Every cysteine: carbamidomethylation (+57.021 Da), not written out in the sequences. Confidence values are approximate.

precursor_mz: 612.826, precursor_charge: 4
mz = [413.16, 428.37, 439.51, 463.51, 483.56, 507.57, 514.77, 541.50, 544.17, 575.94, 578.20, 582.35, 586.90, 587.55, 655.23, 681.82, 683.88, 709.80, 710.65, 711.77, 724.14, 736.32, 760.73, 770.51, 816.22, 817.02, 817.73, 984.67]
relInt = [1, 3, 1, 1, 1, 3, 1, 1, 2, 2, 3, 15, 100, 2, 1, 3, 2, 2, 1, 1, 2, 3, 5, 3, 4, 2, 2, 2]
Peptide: no peptide assigned
Observed mass: 2447.275 Da

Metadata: The biological source of the sample is Homo sapiens. Recorded for this sample: strain: MDA-MB-231; material: cells; extract: avidin pulldown of biotinylated proteins. Digested with trypsin. Acquisition was done on LTQ Orbitrap Velos. The fragment scans are low resolution (about ±0.5 m/z).